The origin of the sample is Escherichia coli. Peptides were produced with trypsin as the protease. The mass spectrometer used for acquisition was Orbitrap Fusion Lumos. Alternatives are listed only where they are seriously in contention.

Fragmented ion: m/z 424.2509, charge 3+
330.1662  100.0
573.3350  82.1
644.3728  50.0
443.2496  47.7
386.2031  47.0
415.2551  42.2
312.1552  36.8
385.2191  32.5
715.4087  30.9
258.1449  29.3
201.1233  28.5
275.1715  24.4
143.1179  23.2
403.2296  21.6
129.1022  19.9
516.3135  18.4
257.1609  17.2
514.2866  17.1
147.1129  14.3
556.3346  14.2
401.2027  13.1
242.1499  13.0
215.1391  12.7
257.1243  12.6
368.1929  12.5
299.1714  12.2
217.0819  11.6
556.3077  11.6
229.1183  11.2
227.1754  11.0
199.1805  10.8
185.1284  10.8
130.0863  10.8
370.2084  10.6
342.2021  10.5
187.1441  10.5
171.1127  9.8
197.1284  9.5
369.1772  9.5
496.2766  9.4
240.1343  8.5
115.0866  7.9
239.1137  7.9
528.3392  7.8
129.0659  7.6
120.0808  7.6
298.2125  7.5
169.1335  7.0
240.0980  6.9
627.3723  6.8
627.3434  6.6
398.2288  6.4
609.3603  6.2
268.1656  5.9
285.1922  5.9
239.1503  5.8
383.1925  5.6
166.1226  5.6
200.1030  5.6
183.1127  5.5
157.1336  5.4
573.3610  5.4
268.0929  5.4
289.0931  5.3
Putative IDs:
- LTDILAAGLQQK (prob. 99%)
Mods: none
Precursor error: +1.3 ppm
Explained intensity: 85%
Protein: Glycine dehydrogenase (decarboxylating) (gcvP, Q8XD33)
Order not shown by the fragments: L1-T2
Fragment assignments:
m/z 330.1662: b3
m/z 573.3350: y5
m/z 644.3728: y6
m/z 443.2496: b4
m/z 386.2031: y3-NH3
m/z 415.2551: a4
m/z 312.1552: b3-H2O
m/z 385.2191: y3-H2O
m/z 715.4087: y7
m/z 258.1449: y2-NH3
m/z 201.1233: int(DI-CO)
m/z 275.1715: y2
m/z 143.1179: int(GL-CO)
m/z 403.2296: y3
m/z 129.1022: y1-H2O
m/z 516.3135: y4
m/z 257.1609: y2-H2O
m/z 147.1129: y1
m/z 556.3346: b5
m/z 242.1499: int(LQ)
m/z 215.1391: b2
m/z 257.1243: int(QQ)
m/z 299.1714: int(GLQ)
m/z 217.0819: int(TD)
m/z 556.3077: y5-NH3
m/z 229.1183: int(DI)
m/z 227.1754: int(IL)
m/z 199.1805: int(IL-CO)
m/z 185.1284: int(LA)
m/z 130.0863: y1-NH3
m/z 370.2084: int(LQQ)
m/z 342.2021: int(DIL)
m/z 187.1441: a2
m/z 171.1127: int(GL)
m/z 197.1284: b2-H2O
m/z 528.3392: a5
m/z 129.0659: int(AG)
m/z 298.2125: int(ILA)
m/z 627.3723: b6
m/z 627.3434: y6-NH3
m/z 609.3603: b6-H2O
m/z 200.1030: int(AAG)
m/z 157.1336: int(LA-CO)